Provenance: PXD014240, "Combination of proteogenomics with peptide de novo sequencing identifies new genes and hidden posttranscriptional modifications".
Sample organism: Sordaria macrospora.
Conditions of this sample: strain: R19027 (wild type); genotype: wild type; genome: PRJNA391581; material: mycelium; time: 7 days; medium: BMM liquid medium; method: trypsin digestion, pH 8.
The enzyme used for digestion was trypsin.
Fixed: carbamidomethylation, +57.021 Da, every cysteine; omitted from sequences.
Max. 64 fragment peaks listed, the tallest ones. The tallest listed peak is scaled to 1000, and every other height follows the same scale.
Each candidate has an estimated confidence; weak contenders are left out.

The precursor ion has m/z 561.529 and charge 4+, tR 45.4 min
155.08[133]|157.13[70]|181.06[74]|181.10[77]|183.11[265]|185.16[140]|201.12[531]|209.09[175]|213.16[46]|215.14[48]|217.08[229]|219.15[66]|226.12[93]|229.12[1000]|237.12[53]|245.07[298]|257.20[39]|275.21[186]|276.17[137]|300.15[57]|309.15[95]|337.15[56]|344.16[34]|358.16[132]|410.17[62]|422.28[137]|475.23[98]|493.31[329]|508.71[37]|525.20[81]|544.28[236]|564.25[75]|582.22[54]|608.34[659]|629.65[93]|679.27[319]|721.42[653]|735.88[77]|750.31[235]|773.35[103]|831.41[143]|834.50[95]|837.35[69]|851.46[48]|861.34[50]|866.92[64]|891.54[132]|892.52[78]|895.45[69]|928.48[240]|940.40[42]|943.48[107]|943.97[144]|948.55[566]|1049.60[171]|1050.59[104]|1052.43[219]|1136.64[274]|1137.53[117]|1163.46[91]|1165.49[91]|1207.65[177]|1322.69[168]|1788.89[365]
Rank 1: IDEPGAGSGHDASTGGLLDAFKK, probability 99%
Modifications: none | Molecular formula: C96H151N27O35 | Share of listed intensity explained: 60% | Bond coverage: 15 of 22 | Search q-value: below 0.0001 | Observed mass: 2242.087 Da | Specificity: one end was not made by the enzyme | Residues whose order the peaks leave open: I1-D2, G5-H10
Peak identities: [(275.21, "y2"), (422.28, "y3"), (493.31, "y4"), (608.34, "y5"), (721.42, "y6"), (834.50, "y7"), (891.54, "y8"), (948.55, "y9"), (1049.60, "y10"), (1136.64, "y11"), (1207.65, "y12"), (1322.69, "y13"), (1788.89, "y19"), (943.48, "y20^2"), (229.12, "b2"), (358.16, "b3"), (257.20, "y2-H2O"), (201.12, "a2"), (217.08, "internal-DE-CO"), (226.12, "internal-PGA"), (245.07, "internal-DE"), (276.17, "internal-FK"), (300.15, "internal-LDA")]